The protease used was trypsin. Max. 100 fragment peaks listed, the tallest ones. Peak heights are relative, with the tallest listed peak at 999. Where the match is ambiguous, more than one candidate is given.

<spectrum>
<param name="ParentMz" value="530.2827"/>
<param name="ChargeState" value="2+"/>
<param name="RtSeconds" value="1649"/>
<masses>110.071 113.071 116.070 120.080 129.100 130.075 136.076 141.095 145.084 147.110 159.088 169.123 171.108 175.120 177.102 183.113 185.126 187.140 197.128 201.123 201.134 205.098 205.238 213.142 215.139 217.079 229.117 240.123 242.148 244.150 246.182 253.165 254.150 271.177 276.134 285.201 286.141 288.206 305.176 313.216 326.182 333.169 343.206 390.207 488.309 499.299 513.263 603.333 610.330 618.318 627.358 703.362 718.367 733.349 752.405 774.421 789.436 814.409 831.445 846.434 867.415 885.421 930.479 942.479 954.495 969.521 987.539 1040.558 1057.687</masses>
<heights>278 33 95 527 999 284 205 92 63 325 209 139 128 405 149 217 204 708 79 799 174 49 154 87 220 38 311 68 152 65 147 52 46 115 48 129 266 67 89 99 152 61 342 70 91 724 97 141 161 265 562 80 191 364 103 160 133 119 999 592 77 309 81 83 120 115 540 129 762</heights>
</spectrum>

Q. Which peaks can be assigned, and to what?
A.
y1 175.12
y3 343.21
y5 499.30
y6 627.36
y7 774.42
y8 831.45
b2 229.12
b3 286.14
b8 814.41
y3-NH3 326.18
y6-NH3 610.33
a2 201.12
int GVP 254.15
imm. F 120.08

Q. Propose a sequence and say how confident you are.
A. DLGFQGVPAR - almost certain, 99%
Probable second peptide in the scan: TLLDIDNTR [z=2] - b2 215.14, y3 390.21, y5 618.32, y6 733.35, y7 846.43